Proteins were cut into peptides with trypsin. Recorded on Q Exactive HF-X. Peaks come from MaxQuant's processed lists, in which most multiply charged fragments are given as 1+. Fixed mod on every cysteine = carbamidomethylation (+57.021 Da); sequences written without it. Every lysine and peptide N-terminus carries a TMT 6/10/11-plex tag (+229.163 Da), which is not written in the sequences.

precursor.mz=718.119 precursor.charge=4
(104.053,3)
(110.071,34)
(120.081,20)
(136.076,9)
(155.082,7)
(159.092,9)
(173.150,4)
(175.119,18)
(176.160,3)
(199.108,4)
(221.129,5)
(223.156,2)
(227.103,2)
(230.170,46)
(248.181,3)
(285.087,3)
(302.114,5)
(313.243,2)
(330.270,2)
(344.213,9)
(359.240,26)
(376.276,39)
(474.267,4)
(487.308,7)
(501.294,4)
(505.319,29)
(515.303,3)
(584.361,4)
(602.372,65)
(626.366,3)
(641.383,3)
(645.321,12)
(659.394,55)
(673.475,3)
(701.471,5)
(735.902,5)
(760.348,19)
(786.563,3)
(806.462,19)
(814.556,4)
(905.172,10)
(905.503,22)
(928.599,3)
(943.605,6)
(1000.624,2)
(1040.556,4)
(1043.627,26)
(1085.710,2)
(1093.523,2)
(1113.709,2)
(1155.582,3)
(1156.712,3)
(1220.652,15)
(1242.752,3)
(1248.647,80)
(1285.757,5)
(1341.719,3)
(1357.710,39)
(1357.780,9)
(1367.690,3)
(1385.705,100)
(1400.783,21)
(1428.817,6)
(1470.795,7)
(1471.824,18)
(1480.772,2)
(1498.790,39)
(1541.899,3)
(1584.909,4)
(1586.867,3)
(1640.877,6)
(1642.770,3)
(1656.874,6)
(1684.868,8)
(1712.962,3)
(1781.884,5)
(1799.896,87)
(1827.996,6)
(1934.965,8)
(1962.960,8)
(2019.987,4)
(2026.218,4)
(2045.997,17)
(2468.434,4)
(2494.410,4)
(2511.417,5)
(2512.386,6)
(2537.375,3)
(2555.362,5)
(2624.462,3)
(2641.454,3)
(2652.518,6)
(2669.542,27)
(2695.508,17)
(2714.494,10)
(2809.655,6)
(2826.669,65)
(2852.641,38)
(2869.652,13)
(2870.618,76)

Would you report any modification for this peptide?
No reportable modification.

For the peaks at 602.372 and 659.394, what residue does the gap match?
Here the gap is 57.022, a match for glycine (G) with its residue mass of 57.021.

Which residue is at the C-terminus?
The residue is lysine (K).

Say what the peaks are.
376.28 y1+ +K, 505.32 y2+ +E, 602.37 y3+ +P, 659.39 y4+ +G, 806.46 y5+ +F, 344.21 b1+ +N, 645.32 b3+ +WD, 760.35 b4+ +D, 1248.65 b6+ +MK, 1385.71 b7+ +H, 1498.79 b8+ +L, 1684.87 b9+ +W, 1799.90 b10+ +D, 1962.96 b11+ +Y, 487.31 y2-H2O+, 584.36 y3-H2O+, 641.38 y4-H2O+, 1367.69 b7-H2O+, 1480.77 b8-H2O+, 1781.88 b10-H2O+, 2046.00 b12-H2O+, 1220.65 a6+, 1357.71 a7+, 1470.80 a8+, 1656.87 a9+, 1934.97 a11+, 155.08 GP internal, 199.11 PE-CO internal, 227.10 PE internal, 302.11 WD internal, 626.37 MKH internal, 104.05 imm(M), 110.07 imm(H), 120.08 imm(F), 136.08 imm(Y), 159.09 imm(W), 230.17 whole tag

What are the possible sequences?
NWDDMKHLWDYTFGPEK
Estimated probability: 99%
Other contenders: none

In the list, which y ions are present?
y1, y2, y3, y4 and y5.

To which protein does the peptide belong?
Actin-related protein 2 (ACTR2, P61160), residues 81 to 97.

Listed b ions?
b1, b3, b4, b6, b7, b8, b9, b10 and b11.

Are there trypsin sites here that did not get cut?
The missed-cleavage count is 1, with no cut after K6.